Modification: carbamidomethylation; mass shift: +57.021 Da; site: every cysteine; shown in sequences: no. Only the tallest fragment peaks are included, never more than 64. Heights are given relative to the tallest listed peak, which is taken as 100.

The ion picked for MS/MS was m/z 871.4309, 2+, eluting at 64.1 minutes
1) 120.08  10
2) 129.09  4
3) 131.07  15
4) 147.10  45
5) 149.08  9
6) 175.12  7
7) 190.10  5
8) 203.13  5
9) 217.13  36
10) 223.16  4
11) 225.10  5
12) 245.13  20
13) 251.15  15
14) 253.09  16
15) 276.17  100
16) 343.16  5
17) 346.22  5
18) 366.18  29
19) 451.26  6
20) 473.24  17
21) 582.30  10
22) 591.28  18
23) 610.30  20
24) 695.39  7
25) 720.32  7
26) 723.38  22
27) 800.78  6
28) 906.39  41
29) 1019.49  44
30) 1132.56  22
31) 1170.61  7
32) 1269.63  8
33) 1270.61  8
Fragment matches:
mz,ion
120.08,Imm-F
175.12,y1+
217.13,a2+
223.16,int HL-CO
225.10,int DH-CO
245.13,b2+
251.15,int HL
253.09,int DH
276.17,y2+
366.18,int LDH
473.24,b4+
582.30,a5+
591.28,y5+
610.30,b5+
695.39,a6+
720.32,y6+
723.38,b6+
906.39,y7+
1019.49,y8+
1132.56,y9+
1269.63,y10+
Candidates:
- PFLDHLIWEAEDTR (0.99)
Formula: C80H116N20O24 | Theoretical neutral mass: 1740.8471 Da | Precursor error: +0.1 ppm | Explained intensity: 79% | Cleavages seen: 9 of 13 | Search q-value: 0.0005 | Organism: Homo sapiens

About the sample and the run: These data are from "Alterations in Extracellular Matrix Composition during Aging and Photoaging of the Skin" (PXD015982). Organism(s): Homo sapiens. The sample: material: skin, forearm (sun-exposed). Digestion of the proteins employed trypsin. Measurements were performed with LTQ Orbitrap Velos as the instrument.